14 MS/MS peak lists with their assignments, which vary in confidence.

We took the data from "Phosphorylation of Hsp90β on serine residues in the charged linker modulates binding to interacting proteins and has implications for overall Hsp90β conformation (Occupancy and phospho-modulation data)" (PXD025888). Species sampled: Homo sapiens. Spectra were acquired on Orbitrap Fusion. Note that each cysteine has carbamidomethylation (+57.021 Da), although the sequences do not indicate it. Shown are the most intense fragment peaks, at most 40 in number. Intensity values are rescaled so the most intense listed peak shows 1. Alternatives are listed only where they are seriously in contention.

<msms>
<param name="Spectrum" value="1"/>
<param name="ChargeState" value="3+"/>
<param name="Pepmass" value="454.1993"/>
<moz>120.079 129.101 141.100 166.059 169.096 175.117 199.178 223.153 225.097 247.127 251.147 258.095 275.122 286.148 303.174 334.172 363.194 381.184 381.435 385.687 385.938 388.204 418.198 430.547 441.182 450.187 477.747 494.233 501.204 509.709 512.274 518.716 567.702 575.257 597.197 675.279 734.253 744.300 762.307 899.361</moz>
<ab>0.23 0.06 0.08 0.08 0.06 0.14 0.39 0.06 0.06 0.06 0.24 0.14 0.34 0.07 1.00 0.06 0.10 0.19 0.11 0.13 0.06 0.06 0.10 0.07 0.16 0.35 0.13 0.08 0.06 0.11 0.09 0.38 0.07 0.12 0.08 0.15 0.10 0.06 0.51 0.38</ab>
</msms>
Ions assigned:
- 175.117: y1
- 199.178: a2
- 225.097: internal HS
- 251.147: b4++
- 275.122: y4++
- 286.148: y2-NH3
- 303.174: y2
- 388.204: internal IHH
- 418.198: y3
- 450.187: y8-H3PO4++
- 518.716: y9-H3PO4++
- 567.702: y9++
- 575.257: y10-H3PO4++
- 675.279: y6-H3PO4
- 762.307: y7-H3PO4
- 899.361: y8-H3PO4
Hits: {"IIHHSGS[Phospho]MDQR": 0.80, "IIHHS[Phospho]GSMDQR": 0.20}
Too few site-determining ions to place the modification firmly.

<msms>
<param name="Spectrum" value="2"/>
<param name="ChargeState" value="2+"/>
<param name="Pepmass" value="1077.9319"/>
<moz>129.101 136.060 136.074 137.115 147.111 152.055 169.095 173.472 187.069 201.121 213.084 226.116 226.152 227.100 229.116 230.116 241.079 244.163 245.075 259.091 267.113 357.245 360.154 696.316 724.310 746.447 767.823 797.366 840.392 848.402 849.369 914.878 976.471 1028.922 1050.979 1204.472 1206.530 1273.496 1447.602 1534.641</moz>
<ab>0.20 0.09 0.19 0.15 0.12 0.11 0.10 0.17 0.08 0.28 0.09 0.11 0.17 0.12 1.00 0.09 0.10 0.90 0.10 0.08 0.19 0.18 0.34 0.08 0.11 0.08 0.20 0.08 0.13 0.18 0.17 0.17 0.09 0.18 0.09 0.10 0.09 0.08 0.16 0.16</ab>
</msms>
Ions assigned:
- 129.101: y1-H2O
- 136.074: Y immonium
- 147.111: y1
- 201.121: a2
- 226.152: y2-H2O
- 229.116: b2
- 230.116: b2 isotope
- 244.163: y2
- 357.245: y3
- 360.154: b3
- 724.310: y13-H3PO4++
- 746.447: y6
- 767.823: y14-H3PO4++
- 914.878: y16-H3PO4++
- 1028.922: prec-H3PO4++
- 1534.641: y14-H3PO4
Hits: {"VEMYSGS[Phospho]DDDDDFNKLPK": 0.95}
Calculated monoisotopic mass: 2153.8500 Da
Explained intensity: 62%
Backbone bonds with an ion: 6 of 17

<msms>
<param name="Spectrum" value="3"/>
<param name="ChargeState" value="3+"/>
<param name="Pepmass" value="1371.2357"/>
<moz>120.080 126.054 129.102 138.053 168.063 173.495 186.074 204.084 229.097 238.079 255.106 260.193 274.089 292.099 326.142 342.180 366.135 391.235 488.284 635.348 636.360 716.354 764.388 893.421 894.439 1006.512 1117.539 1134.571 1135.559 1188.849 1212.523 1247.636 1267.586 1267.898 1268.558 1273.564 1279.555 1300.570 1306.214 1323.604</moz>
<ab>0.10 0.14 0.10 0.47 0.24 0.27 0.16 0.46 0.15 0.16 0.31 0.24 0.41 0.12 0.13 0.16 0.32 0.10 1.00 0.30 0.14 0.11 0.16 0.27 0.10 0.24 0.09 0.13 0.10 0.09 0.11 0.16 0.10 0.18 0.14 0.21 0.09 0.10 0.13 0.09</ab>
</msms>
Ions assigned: none
Hits: unassigned

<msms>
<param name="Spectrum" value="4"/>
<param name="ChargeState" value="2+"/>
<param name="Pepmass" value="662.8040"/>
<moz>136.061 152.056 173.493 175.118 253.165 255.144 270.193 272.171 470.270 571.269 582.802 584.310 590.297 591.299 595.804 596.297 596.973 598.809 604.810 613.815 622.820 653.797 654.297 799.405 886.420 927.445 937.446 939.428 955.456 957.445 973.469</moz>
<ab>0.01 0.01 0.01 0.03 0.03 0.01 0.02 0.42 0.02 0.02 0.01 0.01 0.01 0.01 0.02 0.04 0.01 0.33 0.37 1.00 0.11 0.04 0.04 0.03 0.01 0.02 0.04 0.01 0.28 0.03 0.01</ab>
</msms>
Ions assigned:
- 175.118: y1
- 253.165: b2-NH3
- 255.144: y2-NH3
- 270.193: b2
- 272.171: y2
- 470.270: b4
- 584.310: b5
- 613.815: prec-H3PO4++
- 653.797: prec-H2O++
- 654.297: prec-NH3++
- 799.405: b8
- 886.420: b9
- 955.456: b10-H3PO4
- 957.445: y10-H3PO4
Hits: {"IRAENGTGSS[Phospho]PR": 0.98}
Calculated monoisotopic mass: 1323.5932 Da
Explained intensity: 65%
Backbone bonds with an ion: 7 of 11

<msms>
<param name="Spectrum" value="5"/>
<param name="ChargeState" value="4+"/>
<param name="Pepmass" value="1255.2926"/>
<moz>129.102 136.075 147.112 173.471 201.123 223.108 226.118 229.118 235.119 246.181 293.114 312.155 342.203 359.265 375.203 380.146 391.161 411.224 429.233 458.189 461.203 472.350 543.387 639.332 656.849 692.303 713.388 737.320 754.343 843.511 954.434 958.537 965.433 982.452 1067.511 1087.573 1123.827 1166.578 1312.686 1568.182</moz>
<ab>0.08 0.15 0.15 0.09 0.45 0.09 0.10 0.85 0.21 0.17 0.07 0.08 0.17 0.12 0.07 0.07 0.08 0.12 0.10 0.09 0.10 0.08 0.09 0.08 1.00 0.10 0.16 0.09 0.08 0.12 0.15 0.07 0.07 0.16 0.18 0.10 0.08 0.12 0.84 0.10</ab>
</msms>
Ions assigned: none
Hits: not identified

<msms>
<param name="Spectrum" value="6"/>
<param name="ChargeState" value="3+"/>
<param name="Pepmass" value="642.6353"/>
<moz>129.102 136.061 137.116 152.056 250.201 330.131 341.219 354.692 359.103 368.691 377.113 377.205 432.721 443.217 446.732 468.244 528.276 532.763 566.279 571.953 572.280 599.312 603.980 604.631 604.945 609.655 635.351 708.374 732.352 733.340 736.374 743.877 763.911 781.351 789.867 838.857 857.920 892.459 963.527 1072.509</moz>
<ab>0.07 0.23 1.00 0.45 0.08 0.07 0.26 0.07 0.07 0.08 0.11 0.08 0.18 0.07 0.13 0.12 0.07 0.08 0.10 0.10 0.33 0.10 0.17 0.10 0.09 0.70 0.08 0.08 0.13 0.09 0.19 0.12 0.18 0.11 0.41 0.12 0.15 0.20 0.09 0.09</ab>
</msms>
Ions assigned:
- 137.116: y1-H2O
- 250.201: b2
- 354.692: y5++
- 359.103: internal DTC-H2O
- 377.113: internal DTC
- 443.217: y3
- 446.732: y7++
- 604.945: y14+++
- 708.374: y5
- 732.352: y12-H3PO4++
- 733.340: b12-H2O++
- 781.351: y12++
- 789.867: y13-H3PO4++
- 838.857: y13++
- 857.920: y14-H3PO4++
- 892.459: y7
Hits: {"IK[Label:13C(6)15N(2)]DTCIQS[Phospho]PSK[Label:13C(6)15N(2)]ECQK[Label:13C(6)15N(2)]": 0.95}
Calculated monoisotopic mass: 1924.8850 Da
Explained intensity: 42%
Backbone bonds with an ion: 6 of 14

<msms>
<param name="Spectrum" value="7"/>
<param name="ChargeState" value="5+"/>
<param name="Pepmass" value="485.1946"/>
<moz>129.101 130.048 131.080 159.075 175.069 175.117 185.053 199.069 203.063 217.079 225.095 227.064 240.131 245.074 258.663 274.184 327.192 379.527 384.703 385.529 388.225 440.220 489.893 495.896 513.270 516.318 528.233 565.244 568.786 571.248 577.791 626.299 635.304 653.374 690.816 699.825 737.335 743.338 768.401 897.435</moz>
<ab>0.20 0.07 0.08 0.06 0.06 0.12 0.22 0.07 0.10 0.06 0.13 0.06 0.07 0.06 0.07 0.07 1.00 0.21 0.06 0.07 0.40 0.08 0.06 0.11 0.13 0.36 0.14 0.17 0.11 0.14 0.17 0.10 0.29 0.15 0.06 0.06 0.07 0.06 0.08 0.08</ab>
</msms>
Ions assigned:
- 175.117: y1
- 199.069: internal SE-H2O
- 203.063: a2
- 217.079: internal SE
- 225.095: internal SH
- 227.064: internal ED-H2O
- 245.074: internal ED
- 258.663: y4++
- 274.184: y2
- 327.192: y5++
- 384.703: y6++
- 385.529: y9+++
- 388.225: y3
- 440.220: y7-H2O++
- 495.896: y12+++
- 513.270: y8++
- 516.318: y4
- 568.786: y9-H2O++
- 577.791: y9++
- 626.299: y10-H2O++
- 635.304: y10++
- 653.374: y5
- 690.816: y11-H2O++
- 699.825: y11++
- 743.338: y12++
- 768.401: y6
- 897.435: y7
Hits: {"DDSHS[Phospho]AEDSEDEKEDHKNVR": 0.55, "DDS[Phospho]HSAEDSEDEKEDHKNVR": 0.35, "DDSHSAEDS[Phospho]EDEKEDHKNVR": 0.05}
Too few site-determining ions to place the modification firmly.

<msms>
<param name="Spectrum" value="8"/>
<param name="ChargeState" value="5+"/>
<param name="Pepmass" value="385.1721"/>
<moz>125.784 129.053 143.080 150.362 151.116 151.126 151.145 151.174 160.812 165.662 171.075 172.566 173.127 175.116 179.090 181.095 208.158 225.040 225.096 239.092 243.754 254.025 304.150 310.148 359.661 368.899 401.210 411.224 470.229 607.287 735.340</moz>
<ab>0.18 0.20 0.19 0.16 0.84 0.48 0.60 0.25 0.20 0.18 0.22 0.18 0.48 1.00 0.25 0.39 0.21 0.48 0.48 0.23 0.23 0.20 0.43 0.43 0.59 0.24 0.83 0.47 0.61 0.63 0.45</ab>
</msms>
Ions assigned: none
Hits: no reliable match

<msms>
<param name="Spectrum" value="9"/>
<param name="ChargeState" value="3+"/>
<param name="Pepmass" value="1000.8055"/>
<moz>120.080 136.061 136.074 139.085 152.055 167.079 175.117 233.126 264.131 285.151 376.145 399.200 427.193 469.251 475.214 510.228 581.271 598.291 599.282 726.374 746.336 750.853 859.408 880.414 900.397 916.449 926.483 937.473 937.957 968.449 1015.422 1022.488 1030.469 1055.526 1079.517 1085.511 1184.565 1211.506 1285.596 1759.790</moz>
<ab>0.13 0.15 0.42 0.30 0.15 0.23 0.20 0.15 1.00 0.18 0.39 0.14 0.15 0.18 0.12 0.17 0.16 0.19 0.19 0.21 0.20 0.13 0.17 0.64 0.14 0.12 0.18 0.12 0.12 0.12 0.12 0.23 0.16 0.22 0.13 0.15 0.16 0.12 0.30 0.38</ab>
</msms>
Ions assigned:
- 120.080: F immonium
- 136.074: Y immonium
- 167.079: b2-H3PO4
- 175.117: y1
- 264.131: b3-H3PO4
- 285.151: internal LGN
- 376.145: internal PYD
- 427.193: b4-H3PO4
- 469.251: y3
- 475.214: internal PYDV
- 581.271: y4-NH3
- 598.291: y4
- 599.282: b6-H3PO4
- 726.374: y5
- 746.336: b7-H3PO4
- 859.408: b8-H3PO4
- 880.414: y14++
- 916.449: b9-H3PO4
- 926.483: y7
- 1022.488: y17++
- 1030.469: b10-H3PO4
- 1055.526: y8
- 1184.565: y9
- 1285.596: y10
- 1759.790: y14
Hits: {"S[Phospho]PPYTAFLGNLPYDVTEESIKEFFR": 0.98}
Calculated monoisotopic mass: 2999.3994 Da
Explained intensity: 75%
Backbone bonds with an ion: 10 of 24

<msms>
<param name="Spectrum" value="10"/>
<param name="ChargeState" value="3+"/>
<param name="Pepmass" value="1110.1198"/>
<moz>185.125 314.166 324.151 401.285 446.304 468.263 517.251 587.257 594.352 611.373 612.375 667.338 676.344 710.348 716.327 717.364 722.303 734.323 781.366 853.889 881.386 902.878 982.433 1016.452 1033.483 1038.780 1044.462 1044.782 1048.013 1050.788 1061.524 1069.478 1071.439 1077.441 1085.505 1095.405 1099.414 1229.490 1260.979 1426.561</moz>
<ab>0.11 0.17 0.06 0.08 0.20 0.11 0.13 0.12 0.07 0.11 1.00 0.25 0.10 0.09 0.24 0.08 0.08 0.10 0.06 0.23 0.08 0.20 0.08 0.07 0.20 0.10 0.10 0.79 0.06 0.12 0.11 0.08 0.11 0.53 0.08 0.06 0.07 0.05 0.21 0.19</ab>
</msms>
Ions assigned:
- 185.125: y1
- 314.166: y2
- 324.151: internal PPE
- 446.304: b3
- 468.263: b8-H3PO4++
- 517.251: b8++
- 587.257: y5
- 612.375: b5-H3PO4
- 667.338: b11-H3PO4++
- 710.348: b5
- 716.327: b11++
- 722.303: internal PPEPWD
- 734.323: y6
- 853.889: b14-H3PO4++
- 881.386: y7
- 902.878: b14++
- 982.433: y8
- 1016.452: b8-NH3
- 1033.483: b8
- 1069.478: y9
- 1077.441: prec-H3PO4+++
- 1099.414: y19-H3PO4++
- 1229.490: y10
- 1260.979: y22-H3PO4++
- 1426.561: y13-H3PO4
Hits: {"LR[Label:13C(6)15N(4)]R[Label:13C(6)15N(4)]PS[Phospho]PPEPWDEEDGAS[Phospho]CSTFFGSEER[Label:13C(6)15N(4)]": 0.95}
Calculated monoisotopic mass: 3327.3360 Da
Explained intensity: 70%
Backbone bonds with an ion: 13 of 26

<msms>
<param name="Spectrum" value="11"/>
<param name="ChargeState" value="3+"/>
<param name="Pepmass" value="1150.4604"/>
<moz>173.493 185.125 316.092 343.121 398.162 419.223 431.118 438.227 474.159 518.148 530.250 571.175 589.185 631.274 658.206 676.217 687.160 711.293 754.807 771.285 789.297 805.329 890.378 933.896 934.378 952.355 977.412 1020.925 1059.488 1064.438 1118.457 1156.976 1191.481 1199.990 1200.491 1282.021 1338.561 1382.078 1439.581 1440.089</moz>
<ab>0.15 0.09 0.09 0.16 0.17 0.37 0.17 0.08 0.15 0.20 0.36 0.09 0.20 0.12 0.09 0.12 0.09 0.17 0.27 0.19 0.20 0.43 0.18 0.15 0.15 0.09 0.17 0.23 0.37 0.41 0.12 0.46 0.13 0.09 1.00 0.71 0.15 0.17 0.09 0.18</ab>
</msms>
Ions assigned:
- 185.125: y1
- 343.121: b4-H3PO4
- 419.223: y3
- 474.159: b5-H3PO4
- 530.250: y9++
- 589.185: b6-H3PO4
- 631.274: y11++
- 676.217: b7-H3PO4
- 687.160: b6
- 711.293: y12++
- 754.807: y13++
- 789.297: b8-H3PO4
- 805.329: y14++
- 890.378: y16++
- 933.896: y17++
- 952.355: b9-H3PO4
- 977.412: y18++
- 1020.925: y19++
- 1059.488: y9
- 1064.438: y20++
- 1156.976: y22++
- 1191.481: y23-H2O++
- 1200.491: y23++
- 1282.021: y24++
- 1338.561: y25++
- 1382.078: y26++
- 1439.581: y27++
- 1440.089: y27++ isotope
Hits: {"ASDS[Phospho]MDSLYSGQSSSSGITSCSDGTSNR[Label:13C(6)15N(4)]DSFR[Label:13C(6)15N(4)]": 0.55, "AS[Phospho]DSMDSLYSGQSSSSGITSCSDGTSNR[Label:13C(6)15N(4)]DSFR[Label:13C(6)15N(4)]": 0.45}
Too few site-determining ions to place the modification firmly.

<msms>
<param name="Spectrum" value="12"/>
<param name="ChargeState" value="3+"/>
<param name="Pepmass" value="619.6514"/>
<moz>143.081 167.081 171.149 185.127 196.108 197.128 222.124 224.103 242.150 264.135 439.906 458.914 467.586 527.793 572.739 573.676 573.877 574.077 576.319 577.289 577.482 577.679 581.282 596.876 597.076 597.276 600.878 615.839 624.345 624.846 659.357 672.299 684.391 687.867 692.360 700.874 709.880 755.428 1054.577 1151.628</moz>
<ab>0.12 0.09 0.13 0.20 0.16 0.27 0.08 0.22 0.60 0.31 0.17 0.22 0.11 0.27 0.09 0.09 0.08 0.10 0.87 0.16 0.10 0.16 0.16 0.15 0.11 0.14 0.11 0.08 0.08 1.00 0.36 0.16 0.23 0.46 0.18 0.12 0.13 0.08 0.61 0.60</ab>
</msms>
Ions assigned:
- 143.081: b2
- 185.127: y1
- 242.150: b3
- 527.793: y9++
- 576.319: y10++
- 615.839: y11-H2O++
- 624.846: y11++
- 659.357: y12-H3PO4++
- 684.391: y5
- 709.880: y13-H3PO4++
- 755.428: y6
- 1054.577: y9
- 1151.628: y10
Hits: {"AAVVTS[Phospho]PPPTTAPHK[Label:13C(6)15N(2)]ER[Label:13C(6)15N(4)]": 0.98}
Calculated monoisotopic mass: 1855.9312 Da
Explained intensity: 55%
Backbone bonds with an ion: 8 of 16

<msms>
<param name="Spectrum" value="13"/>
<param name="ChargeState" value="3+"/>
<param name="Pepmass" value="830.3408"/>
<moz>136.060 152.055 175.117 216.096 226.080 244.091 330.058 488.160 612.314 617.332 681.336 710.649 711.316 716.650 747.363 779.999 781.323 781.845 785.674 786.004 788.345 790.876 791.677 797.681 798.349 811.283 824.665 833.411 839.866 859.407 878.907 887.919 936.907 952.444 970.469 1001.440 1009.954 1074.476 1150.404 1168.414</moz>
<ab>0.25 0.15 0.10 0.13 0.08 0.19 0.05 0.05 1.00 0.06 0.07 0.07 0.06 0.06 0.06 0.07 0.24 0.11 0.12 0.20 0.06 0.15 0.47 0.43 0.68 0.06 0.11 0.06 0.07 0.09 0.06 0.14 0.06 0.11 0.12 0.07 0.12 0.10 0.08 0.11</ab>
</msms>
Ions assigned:
- 175.117: y1
- 216.096: a2
- 226.080: b2-H2O
- 244.091: b2
- 488.160: b4
- 612.314: y11++
- 617.332: y6
- 747.363: y14-H3PO4++
- 790.876: y15-H3PO4++
- 797.681: prec-H3PO4+++
- 811.283: b7
- 824.665: prec-NH3+++
- 833.411: y8
- 839.866: y15++
- 859.407: y16-H3PO4++
- 887.919: y17-H3PO4++
- 936.907: y17++
- 952.444: y9-H2O
- 970.469: y9
- 1001.440: y18++
- 1009.954: y19-H3PO4++
- 1074.476: y20-H3PO4++
- 1168.414: b11-H3PO4
Hits: {"NEEDEGHSNSS[Phospho]PRHSEAATAQR": 0.85, "NEEDEGHSNS[Phospho]SPRHSEAATAQR": 0.10}
Too few site-determining ions to place the modification firmly.
Calculated monoisotopic mass: 2488.0001 Da
Explained intensity: 55%
Backbone bonds with an ion: 9 of 21

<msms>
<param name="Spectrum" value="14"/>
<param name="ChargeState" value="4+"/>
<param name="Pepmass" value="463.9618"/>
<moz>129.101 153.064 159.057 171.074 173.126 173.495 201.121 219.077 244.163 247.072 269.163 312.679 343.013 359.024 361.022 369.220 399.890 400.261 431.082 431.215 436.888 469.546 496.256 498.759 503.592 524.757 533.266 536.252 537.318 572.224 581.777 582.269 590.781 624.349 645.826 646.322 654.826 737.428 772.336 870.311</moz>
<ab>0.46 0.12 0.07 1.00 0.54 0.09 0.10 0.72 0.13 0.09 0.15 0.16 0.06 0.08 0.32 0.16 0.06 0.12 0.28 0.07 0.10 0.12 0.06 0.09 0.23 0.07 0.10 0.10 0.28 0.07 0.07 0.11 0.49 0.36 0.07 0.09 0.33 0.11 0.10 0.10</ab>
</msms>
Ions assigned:
- 129.101: y1-H2O
- 173.126: internal SL-CO
- 201.121: internal SL
- 219.077: a2
- 244.163: y2
- 247.072: b2
- 269.163: y4++
- 312.679: y5++
- 369.220: y6++
- 400.261: y3
- 469.546: y12+++
- 498.759: y9++
- 533.266: y10-H3PO4++
- 536.252: y14+++
- 537.318: y4
- 590.781: y11-H3PO4++
- 624.349: y5
- 654.826: y12-H3PO4++
- 737.428: y6
Hits: {"DMSLKDS[Phospho]GSDLSHRPK": 0.85, "DMSLKDSGS[Phospho]DLSHRPK": 0.10}
Too few site-determining ions to place the modification firmly.
Calculated monoisotopic mass: 1851.8186 Da
Explained intensity: 59%
Backbone bonds with an ion: 8 of 15